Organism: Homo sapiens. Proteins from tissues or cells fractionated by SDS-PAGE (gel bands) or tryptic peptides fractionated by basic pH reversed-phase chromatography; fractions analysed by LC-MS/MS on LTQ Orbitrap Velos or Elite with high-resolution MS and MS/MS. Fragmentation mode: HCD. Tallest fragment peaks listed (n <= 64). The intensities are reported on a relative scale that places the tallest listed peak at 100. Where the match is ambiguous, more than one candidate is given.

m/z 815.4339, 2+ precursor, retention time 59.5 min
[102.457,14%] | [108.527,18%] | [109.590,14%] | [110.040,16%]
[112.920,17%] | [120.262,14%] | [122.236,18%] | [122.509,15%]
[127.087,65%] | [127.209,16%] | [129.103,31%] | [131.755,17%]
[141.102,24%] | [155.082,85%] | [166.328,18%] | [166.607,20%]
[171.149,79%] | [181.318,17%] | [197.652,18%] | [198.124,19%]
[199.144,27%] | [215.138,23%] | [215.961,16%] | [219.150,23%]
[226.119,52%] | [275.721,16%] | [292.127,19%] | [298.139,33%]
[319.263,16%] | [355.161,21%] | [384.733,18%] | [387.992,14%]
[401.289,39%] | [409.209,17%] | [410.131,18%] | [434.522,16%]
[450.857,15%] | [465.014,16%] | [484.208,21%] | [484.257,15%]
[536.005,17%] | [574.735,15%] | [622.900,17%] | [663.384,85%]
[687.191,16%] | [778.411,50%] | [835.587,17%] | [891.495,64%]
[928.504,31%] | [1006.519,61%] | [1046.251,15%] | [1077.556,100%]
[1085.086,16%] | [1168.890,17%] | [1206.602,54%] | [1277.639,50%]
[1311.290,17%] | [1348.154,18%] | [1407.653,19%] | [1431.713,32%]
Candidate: VVGPAEADIDFDIIR
ID confidence: 0.99
Precursor error: +7.5 ppm
Measured neutral mass: 1628.853 Da
Ion assignments: 171.149: a2; 199.144: b2; 226.119: internal GPA; 298.139: internal PAE; 355.161: internal GPAE; 401.289: y3; 484.208: internal PAEAD; 663.384: y5; 778.411: y6; 891.495: y7; 1006.519: y8; 1077.556: y9; 1206.602: y10; 1277.639: y11; 1431.713: y13